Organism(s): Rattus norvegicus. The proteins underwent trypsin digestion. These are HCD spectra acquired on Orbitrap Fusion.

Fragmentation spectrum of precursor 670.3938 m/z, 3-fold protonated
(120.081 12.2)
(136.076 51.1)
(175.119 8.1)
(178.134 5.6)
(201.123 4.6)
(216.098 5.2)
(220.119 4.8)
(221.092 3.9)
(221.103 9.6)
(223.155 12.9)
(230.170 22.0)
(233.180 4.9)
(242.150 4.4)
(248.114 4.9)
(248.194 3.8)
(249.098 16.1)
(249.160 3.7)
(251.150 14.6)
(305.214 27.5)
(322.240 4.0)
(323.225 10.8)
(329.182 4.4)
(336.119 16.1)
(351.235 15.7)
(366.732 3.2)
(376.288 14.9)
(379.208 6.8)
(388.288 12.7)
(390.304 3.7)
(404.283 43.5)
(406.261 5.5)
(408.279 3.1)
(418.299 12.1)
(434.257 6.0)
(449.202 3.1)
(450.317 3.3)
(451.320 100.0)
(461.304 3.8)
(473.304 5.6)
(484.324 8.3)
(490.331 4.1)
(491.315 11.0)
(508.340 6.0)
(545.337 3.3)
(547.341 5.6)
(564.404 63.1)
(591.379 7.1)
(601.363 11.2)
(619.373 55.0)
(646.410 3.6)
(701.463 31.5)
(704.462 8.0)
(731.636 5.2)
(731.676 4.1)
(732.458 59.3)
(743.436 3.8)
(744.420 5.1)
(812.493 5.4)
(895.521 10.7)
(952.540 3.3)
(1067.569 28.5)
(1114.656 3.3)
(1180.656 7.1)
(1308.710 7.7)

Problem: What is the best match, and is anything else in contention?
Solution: [TMTpro]-VSQLYGDLQHLK[TMTpro], 99%

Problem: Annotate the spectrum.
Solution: y1 at 451.320, y2 at 564.404, y3 at 701.463, y3++ at 351.235, y7 at 1114.656, b1 at 404.283, b2 at 491.315, b3 at 619.373, b4 at 732.458, b5 at 895.521, b6 at 952.540, b7 at 1067.569, b8 at 1180.656, b9 at 1308.710, y4-NH3 at 812.493, b2-H2O at 473.304, b3-H2O at 601.363, a1 at 376.288, a3 at 591.379, a4 at 704.462, internal SQ at 216.098, internal YG at 221.092, internal HL-CO at 223.155, internal QL at 242.150, internal HL at 251.150, internal SQL at 329.182, internal YGD at 336.119, internal LQH at 379.208, internal LYGD at 449.202, imm(Y) at 136.076, intact tag at 305.214

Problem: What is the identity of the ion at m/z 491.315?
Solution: The peak at m/z 491.315 comes from b2, that is, the first 2 residues (VS), charge 1+.

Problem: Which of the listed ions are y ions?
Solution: y1, y2, y3 and y7.

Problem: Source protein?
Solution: Succinate dehydrogenase [ubiquinone] flavoprotein subunit, mitochondrial (Sdha, Q920L2), residues 531 to 542.

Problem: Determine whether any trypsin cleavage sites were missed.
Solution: None.